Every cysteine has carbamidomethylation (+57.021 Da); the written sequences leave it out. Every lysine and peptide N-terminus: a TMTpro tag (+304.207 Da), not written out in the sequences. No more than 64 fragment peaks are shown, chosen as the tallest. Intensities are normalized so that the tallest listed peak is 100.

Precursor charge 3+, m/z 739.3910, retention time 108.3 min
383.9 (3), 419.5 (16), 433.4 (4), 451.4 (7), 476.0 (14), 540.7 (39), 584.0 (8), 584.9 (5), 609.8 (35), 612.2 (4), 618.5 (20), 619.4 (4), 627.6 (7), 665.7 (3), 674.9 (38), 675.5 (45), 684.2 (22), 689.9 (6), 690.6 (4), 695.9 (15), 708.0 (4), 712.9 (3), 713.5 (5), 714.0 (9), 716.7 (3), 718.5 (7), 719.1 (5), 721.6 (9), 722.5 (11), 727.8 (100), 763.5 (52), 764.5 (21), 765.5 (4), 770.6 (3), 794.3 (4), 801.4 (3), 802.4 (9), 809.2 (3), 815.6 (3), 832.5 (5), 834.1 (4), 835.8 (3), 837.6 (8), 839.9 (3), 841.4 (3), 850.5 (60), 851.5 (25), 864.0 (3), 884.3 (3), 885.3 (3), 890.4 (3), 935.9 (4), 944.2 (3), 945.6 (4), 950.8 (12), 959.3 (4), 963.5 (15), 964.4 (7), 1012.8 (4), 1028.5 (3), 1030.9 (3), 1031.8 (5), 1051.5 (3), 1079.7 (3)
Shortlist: {"AYVQALESSLSPMSTTAR": "fairly confident, 90%"}
Chemical formula: C89[13C]7H159N23[15N]2O32S
Calculated monoisotopic mass: 2215.1479 Da
Intensity explained: 55%
Bond coverage: 6 of 17
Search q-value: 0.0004
Protein match: BBSome complex member BBS1 (Bbs1, Q3V3N7)
Position in protein: 466-483
Taxon: Mus musculus
Precursor neutral mass: 2215.151 Da
Order not shown by the fragments: A1-A5, P12-R18
Marked peaks: 419.5 = b5 2+, 476.0 = b6 2+, 618.5 = b9-H2O 2+, 674.9 = b10-H2O 2+, 684.2 = b10 2+, 690.6 = y13 2+, 727.8 = b11 2+, 763.5 = y7, 764.5 = y7 isotope, 837.6 = b5, 850.5 = y8, 851.5 = y8 isotope, 950.8 = b6, 963.5 = y9, 964.4 = y9 isotope, 1079.7 = b7

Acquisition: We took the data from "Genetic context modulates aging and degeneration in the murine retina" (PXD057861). organism=Mus musculus. Sample details: material: retina; mixed conditions: nine mouse strains at 4, 12 and 18 months, both sexes, plus pooled carrier channel. Cleaved with trypsin. Acquisition: CID on Orbitrap Eclipse. Fragments were measured at unit resolution, so match them within 0.5 m/z.